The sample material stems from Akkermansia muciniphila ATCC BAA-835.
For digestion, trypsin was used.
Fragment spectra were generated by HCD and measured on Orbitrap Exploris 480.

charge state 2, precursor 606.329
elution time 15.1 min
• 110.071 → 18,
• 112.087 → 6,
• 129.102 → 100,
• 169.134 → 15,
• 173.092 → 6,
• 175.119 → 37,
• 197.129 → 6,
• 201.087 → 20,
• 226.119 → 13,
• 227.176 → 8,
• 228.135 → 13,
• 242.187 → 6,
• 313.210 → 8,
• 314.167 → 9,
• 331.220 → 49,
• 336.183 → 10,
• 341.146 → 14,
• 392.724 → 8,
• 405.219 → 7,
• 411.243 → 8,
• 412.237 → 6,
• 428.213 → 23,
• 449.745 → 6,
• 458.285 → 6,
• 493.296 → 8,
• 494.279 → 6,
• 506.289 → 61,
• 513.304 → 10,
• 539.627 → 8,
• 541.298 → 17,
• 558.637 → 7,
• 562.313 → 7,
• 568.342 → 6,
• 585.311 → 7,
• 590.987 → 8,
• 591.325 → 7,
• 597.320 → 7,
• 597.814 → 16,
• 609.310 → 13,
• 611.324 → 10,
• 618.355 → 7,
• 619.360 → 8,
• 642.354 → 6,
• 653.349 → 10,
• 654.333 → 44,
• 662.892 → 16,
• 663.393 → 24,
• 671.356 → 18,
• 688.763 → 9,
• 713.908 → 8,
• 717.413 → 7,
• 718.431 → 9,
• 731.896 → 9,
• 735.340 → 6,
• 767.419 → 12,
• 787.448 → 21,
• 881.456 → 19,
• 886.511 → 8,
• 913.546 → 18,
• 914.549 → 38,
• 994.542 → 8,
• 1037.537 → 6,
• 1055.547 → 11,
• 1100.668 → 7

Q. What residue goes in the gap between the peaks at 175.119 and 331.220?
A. Between the peaks lies a gap of 156.101, matching arginine (R), for which the residue mass is 156.101.

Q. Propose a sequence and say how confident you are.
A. AELNLPQDRR
Conf.: 0.99

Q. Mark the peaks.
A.
ion	m/z
imm(R-NH3)	112.09
a2	173.09
y1	175.12
b2	201.09
int. PQ	226.12
int. LN	228.14
y2-H2O	313.21
b3	314.17
y2	331.22
y5++	336.18
int. PQD	341.15
y6++	392.72
b4	428.21
y7++	449.75
y8++	506.29
a5	513.30
b5	541.30
precursor-H2O++	597.32
precursor-NH3++	597.81
y5-H2O	653.35
y5-NH3	654.33
y5	671.36
y6-NH3	767.42
y7-NH3	881.46
y8-NH3	994.54
b9	1037.54

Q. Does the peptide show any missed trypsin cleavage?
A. Yes; the enzyme missed 1, after R9.

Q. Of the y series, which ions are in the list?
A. y1, y2, y5, y6, y7 and y8.

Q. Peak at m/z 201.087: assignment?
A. The peak at m/z 201.087 is b2: the first 2 residues (AE), charge 1+.

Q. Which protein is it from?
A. UDP-N-acetylglucosamine--N-acetylmuramyl-(pentapeptide) pyrophosphoryl-undecaprenol N-acetylglucosamine transferase (murG, B2UPW1), residues 188 to 197.